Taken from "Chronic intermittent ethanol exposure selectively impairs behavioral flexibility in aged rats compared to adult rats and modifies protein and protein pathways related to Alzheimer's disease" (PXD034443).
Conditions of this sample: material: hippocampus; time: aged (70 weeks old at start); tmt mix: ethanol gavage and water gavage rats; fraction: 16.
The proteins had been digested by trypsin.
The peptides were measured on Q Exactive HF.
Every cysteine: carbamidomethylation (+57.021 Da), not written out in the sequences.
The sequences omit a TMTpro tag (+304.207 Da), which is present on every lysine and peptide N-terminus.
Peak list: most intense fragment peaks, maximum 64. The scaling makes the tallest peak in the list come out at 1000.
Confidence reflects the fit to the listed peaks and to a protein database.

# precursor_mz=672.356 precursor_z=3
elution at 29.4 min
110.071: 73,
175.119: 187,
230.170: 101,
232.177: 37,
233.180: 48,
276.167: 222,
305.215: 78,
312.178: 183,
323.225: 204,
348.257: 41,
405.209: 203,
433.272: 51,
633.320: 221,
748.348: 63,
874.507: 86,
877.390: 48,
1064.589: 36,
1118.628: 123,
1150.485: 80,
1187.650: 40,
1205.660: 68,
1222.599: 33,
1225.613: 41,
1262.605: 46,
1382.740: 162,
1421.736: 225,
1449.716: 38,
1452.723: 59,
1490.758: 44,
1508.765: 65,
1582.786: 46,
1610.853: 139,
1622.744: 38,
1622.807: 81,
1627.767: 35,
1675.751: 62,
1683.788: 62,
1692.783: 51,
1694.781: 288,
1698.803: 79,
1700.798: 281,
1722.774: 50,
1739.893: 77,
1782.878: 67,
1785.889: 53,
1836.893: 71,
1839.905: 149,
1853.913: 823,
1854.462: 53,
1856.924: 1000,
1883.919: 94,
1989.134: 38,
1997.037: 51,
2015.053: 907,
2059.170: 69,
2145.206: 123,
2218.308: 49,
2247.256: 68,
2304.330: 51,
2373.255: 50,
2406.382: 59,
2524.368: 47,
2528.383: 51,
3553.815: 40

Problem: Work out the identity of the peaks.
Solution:
175.119 y1 +R
276.167 y2 +T
405.209 y3 +E
633.320 y5 +LD
748.348 y6 +N[+0.9840]
877.390 y7 +E
1150.485 y10 +GSE
1582.786 y11 +K
433.272 b1 +Q
1382.740 b7
1610.853 b9 +LD
1739.893 b10 +E
2015.053 parent
305.215 whole tag

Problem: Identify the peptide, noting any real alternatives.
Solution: QKGSEEN[+0.9840]LDETR
Confidence: 0.99

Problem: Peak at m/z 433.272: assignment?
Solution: The m/z 433.272 peak is b1, meaning the first residue (Q), charge 1+.

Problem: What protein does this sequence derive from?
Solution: Alpha-adducin (Add1, Q63028), residues 583 to 594.

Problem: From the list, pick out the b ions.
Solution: b1, b7, b9 and b10.

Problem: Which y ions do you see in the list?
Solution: y1, y2, y3, y5, y6, y7, y10 and y11.